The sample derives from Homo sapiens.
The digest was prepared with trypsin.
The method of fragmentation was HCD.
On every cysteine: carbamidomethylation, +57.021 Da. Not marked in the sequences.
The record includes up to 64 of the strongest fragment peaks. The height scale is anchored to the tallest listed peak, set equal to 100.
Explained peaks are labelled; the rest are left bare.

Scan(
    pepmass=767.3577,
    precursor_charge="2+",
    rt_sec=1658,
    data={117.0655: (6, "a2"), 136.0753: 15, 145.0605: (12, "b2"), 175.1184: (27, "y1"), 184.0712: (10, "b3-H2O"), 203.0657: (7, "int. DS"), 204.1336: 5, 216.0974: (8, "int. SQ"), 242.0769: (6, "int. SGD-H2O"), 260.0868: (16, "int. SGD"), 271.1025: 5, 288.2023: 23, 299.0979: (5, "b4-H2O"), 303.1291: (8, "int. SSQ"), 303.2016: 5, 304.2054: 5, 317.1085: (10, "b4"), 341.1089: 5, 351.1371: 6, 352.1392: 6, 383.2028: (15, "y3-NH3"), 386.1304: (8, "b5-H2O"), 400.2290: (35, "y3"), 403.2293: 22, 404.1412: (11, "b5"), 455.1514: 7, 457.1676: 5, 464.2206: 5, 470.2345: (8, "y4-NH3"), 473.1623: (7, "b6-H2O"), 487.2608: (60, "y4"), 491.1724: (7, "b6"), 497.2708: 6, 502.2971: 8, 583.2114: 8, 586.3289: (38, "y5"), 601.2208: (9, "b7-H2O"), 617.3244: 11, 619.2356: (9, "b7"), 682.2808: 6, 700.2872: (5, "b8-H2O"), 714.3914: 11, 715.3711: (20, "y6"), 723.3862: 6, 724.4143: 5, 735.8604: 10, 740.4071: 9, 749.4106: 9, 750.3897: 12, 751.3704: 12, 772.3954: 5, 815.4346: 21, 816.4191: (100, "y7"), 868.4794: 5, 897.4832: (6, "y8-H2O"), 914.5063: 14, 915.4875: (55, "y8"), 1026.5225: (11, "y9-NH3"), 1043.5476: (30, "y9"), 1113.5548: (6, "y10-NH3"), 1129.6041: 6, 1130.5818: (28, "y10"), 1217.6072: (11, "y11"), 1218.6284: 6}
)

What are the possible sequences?
GSGDSSQVTQ(deam)VSPQR - firm

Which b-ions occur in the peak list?
b2, b4, b5, b6 and b7.